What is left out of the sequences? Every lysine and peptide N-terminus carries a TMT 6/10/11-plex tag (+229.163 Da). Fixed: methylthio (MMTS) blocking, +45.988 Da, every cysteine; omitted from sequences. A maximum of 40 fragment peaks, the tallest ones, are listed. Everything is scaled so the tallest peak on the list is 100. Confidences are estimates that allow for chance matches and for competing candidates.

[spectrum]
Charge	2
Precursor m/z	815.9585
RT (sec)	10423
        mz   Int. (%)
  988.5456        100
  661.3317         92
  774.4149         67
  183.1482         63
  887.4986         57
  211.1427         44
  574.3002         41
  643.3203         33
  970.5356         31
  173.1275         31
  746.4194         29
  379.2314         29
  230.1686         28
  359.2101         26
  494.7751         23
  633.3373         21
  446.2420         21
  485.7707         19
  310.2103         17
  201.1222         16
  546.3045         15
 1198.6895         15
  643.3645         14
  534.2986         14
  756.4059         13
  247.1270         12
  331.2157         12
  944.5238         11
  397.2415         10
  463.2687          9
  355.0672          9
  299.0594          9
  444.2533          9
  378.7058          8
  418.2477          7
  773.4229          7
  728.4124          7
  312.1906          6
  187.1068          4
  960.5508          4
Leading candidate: ESQSILTPLVSLD (99%)
PTMs: only the fixed ones | Chemical formula: C69[13C]4H124N15[15N]O25 | Precursor mass error: -0.2 ppm | Matched intensity: 84% | Bond coverage: 10 of 12 | Termini: one end was not made by the enzyme
Annotation:
988.5456,b7
661.3317,b4
774.4149,b5
183.1482,internal PL-CO
887.4986,b6
211.1427,internal PL
574.3002,b3
643.3203,b4-H2O
970.5356,b7-H2O
173.1275,internal SI-CO
746.4194,a5
230.1686,cleaved tag
359.2101,b1
633.3373,a4
446.2420,b2
310.2103,internal PLV
201.1222,internal SI
546.3045,y5
1198.6895,b9
643.3645,y6
756.4059,b5-H2O
247.1270,y2
331.2157,a1
397.2415,internal PLVS
418.2477,a2
312.1906,internal LTP
187.1068,internal VS
960.5508,a7

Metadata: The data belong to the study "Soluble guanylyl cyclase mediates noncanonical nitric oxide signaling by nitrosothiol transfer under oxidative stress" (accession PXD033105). Species listed for the study: Mus musculus and Rattus norvegicus. The proteins had been digested by trypsin. Mass spectrometer: Q Exactive HF.